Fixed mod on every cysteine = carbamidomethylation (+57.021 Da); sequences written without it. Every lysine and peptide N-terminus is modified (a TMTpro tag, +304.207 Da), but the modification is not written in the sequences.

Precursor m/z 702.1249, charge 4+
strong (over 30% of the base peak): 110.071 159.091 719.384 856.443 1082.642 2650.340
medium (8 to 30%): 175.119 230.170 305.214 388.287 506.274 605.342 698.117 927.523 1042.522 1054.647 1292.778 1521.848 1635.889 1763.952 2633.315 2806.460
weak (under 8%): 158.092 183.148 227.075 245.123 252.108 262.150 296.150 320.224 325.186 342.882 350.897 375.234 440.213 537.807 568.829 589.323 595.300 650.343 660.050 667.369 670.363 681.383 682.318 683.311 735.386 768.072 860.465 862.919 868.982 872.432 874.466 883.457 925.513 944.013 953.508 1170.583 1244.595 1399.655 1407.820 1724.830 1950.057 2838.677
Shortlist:
1) GSSNKPLNDNQWHNVMISR (0.99)
Theoretical neutral mass: 2804.4637 Da
Mass error: +2.4 ppm
Explained intensity: 69%
Bonds covered: 14 of 18
Measured neutral mass: 2804.470 Da
Stretches of unproven order: G1-N4, P6-L7
Annotation:
  110.071 Imm-H
  158.092 y_1-17
  159.091 Imm-W
  175.119 y_1
  245.123 y_2-17
  252.108 HN internal
  262.150 y_2
  305.214 intact tag
  325.186 PLN internal
  375.234 y_3
  440.213 PLND internal
  506.274 y_4
  605.342 y_5
  650.343 b_4
  682.318 PLNDNQ internal
  719.384 y_6
  856.443 y_7
  1042.522 y_8
  1054.647 a_5
  1082.642 b_5
  1170.583 y_9
  1292.778 b_7
  1399.655 y_11
  1521.848 b_9
  1635.889 b_10
  1763.952 b_11

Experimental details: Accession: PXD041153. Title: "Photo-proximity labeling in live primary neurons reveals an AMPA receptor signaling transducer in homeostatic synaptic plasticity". The sample derives from Rattus norvegicus. Photo-proximity labeling with antibody-conjugated flavin photocatalysts was used in live primary rat neurons to biotinylate and recover proteins near the GluA1 subunit of AMPA receptors. Enriched proteins were quantified by TMT multiplexed proteomics to find interactors, leading to a calcium sensor involved in homeostatic plasticity. Conditions of this sample: material: primary neurons. For digestion, trypsin was used. Measured on Orbitrap Exploris 480. Fragment m/z values are singly charged equivalents where a charge could be assigned, and as recorded otherwise.